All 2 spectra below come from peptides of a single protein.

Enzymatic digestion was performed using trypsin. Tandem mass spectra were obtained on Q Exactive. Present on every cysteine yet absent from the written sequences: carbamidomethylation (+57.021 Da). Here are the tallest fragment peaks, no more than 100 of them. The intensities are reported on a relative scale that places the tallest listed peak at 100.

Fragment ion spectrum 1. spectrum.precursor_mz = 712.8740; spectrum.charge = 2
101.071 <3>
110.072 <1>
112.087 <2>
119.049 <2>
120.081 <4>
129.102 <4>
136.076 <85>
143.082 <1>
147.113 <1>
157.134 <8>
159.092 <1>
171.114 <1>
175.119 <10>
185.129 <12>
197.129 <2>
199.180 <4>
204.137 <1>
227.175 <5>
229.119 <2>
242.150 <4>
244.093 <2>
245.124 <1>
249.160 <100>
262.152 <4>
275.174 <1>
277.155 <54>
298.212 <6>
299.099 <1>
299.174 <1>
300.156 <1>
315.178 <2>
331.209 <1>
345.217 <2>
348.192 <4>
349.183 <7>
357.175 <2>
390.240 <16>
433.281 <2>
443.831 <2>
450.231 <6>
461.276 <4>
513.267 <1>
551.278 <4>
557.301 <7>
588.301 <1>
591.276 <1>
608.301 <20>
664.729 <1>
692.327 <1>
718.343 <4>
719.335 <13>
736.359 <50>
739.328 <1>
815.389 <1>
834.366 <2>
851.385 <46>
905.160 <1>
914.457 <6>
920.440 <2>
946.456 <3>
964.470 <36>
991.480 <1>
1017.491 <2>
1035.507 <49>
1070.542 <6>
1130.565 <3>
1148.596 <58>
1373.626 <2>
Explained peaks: 249.160 -> a2+, 136.076 -> Y immonium, 1148.596 -> y11+, 277.155 -> b2+, 736.359 -> y7+, 1035.507 -> y10+, 851.385 -> y8+, 964.470 -> y9+, 608.301 -> y6+, 390.240 -> b3+, 719.335 -> y7-NH3+, 185.129 -> internal LA, 175.119 -> y1+, 157.134 -> internal LA-CO, 349.183 -> y3+, 450.231 -> y4+, 298.212 -> internal ILA, 227.175 -> internal IL, 461.276 -> b4+, 551.278 -> y5+, 718.343 -> y7-H2O+, 199.180 -> internal IL-CO, 262.152 -> y2+, 101.071 -> Q immonium, 946.456 -> y9-H2O+, 834.366 -> y8-NH3+, 1017.491 -> y10-H2O+, 112.087 -> R-NH3 immonium, 244.093 -> internal DQ, 433.281 -> a4+, 357.175 -> internal LDQ, 229.119 -> internal LD, 300.156 -> internal ALD, 591.276 -> y6-NH3+, 245.124 -> y2-NH3+
Best candidate: YILALDQGTTSSR, 99%
Probably co-isolated: AAVIGVVEEPEVGR/2 at m/z 712.89, with 143.082 -> b2+, 242.150 -> b3+, 331.209 -> y3+, 557.301 -> y5+, 815.389 -> y7+, 914.457 -> y8+, 1070.542 -> y10+

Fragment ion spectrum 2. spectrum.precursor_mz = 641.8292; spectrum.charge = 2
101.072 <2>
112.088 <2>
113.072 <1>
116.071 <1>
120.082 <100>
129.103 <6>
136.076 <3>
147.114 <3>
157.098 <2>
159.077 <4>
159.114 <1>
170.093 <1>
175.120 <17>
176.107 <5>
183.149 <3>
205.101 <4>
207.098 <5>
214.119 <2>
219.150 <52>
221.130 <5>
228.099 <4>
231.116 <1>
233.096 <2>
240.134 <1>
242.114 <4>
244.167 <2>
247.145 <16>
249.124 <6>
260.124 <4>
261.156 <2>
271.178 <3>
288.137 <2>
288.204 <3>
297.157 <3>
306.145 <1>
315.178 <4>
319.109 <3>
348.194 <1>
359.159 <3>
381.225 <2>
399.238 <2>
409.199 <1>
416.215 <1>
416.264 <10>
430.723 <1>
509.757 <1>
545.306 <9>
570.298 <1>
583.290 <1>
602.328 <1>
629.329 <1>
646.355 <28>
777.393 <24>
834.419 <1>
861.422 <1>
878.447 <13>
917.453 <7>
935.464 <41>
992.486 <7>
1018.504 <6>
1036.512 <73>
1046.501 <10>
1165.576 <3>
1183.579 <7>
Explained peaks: 120.082 -> F immonium, 1036.512 -> y9+, 219.150 -> a2+, 935.464 -> y8+, 646.355 -> y5+, 777.393 -> y6+, 175.120 -> y1+, 247.145 -> b2+, 878.447 -> y7+, 416.264 -> y3+, 545.306 -> y4+, 917.453 -> y8-H2O+, 1183.579 -> y10+, 1018.504 -> y9-H2O+, 249.124 -> internal FT, 221.130 -> internal FT-CO, 205.101 -> internal TM-CO, 242.114 -> internal TGT-H2O, 159.077 -> internal TG, 260.124 -> internal TGT, 288.204 -> y2+, 271.178 -> y2-NH3+, 359.159 -> internal TEQ, 1165.576 -> y10-H2O+, 101.072 -> Q immonium, 399.238 -> y3-NH3+, 288.137 -> internal FTG-H2O, 233.096 -> internal TM, 112.088 -> R-NH3 immonium, 306.145 -> internal FTG, 430.723 -> y7-H2O++, 583.290 -> y10-H2O++, 509.757 -> y9-H2O++, 231.116 -> internal FT-H2O, 629.329 -> y5-NH3+, 861.422 -> y7-NH3+, 348.194 -> b3+
Best candidate: VFTGTMTEQLR, 99%

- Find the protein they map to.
  Glycerol kinase (glpK, A0A0B7GW15, Treponema phagedenis).

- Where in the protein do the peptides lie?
  YILALDQGTTSSR (4-16), VFTGTMTEQLR (468-478).

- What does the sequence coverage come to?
  They cover 5% of the protein, 24 of its 498 residues.